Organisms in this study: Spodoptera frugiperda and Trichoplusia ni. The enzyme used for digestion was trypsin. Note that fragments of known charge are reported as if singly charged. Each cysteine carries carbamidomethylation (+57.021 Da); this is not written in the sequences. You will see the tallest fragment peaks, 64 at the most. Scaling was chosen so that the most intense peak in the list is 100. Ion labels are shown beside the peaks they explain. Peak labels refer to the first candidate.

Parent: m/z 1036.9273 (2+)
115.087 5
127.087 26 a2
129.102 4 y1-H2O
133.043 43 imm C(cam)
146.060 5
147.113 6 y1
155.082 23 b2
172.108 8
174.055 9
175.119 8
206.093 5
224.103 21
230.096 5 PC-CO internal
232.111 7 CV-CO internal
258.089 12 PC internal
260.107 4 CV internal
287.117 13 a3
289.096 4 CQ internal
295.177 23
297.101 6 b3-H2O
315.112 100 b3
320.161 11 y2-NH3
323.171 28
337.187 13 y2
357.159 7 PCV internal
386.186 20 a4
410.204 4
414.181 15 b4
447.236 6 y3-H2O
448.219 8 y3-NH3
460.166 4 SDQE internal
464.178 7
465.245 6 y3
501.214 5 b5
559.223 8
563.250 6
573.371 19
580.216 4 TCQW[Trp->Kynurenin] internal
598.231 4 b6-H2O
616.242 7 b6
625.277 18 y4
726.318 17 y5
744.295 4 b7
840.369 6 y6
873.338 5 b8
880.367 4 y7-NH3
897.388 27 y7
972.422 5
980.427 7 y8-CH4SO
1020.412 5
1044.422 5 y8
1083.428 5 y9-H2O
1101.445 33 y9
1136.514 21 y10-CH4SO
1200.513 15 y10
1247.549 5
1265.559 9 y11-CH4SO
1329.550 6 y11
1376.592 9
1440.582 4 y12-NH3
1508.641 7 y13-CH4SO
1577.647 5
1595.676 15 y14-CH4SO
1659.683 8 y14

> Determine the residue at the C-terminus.
K, lysine.

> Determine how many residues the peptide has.
Length: 18 residues.

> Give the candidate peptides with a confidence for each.
GPCVSDQEVGM[Oxidation]GNTCQW[Trp->Kynurenin]K
How sure: strong, 90%